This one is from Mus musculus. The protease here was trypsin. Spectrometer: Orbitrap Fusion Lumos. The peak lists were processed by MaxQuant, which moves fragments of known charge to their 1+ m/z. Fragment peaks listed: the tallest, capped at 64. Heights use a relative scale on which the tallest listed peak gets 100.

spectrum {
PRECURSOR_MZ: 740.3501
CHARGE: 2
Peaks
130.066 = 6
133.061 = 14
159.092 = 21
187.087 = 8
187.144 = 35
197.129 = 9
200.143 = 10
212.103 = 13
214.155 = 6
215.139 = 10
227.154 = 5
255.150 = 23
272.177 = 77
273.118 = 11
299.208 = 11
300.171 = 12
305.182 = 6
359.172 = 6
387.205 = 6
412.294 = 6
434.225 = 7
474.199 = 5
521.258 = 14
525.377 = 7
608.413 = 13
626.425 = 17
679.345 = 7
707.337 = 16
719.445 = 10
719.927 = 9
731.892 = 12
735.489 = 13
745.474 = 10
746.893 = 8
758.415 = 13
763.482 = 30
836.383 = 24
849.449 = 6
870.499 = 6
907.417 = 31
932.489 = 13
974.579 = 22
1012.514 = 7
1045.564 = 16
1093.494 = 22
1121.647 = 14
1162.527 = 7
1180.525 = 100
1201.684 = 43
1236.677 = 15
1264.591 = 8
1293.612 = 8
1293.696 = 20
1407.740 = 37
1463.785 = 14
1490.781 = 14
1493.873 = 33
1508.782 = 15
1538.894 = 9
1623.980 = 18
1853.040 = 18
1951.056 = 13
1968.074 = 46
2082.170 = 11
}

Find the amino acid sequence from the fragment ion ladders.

The precursor ion at m/z 740.3501 carries charge 2+, so its neutral mass is 1478.686 Da.

Reading from the C-terminal end, the y series starts at water plus a proton (19.018):
y 305.182: +286.164 = a stretch that the mass alone does not identify
y 434.225: +129.043 = E
y 521.258: +87.033 = S
y 707.337: +186.079 = W
y 836.383: +129.046 = E
y 907.417: +71.034 = A
y 1093.494: +186.077 = W
y 1180.525: +87.031 = S
y 1293.612: +113.087 = L/I
Delta mass, final y ion to intact peptide (MH+): 186.08 = W

With a proton (1.007) as the starting point, the b ladder from the N-terminus reads:
b2 300.171: +299.164 = a gap that fits L/I + W (order open)
b3 387.205: +87.034 = S

Partial sequence: WLSWAEWSE[gap 286.164]. I and L are not distinguished.

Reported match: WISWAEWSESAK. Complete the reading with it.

286.164 = SAK (calculated 286.164)
The peptide's calculated mass is 1478.683 Da.

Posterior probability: 99%
Ion assignments:
305.182	y3+
434.225	y4+
521.258	y5+
707.337	y6+
836.383	y7+
907.417	y8+
1093.494	y9+
1180.525	y10+
1293.612	y11+
300.171	b2+
387.205	b3+
1162.527	y10-H2O+
272.177	a2+
474.199	int. SWAE
159.092	W immonium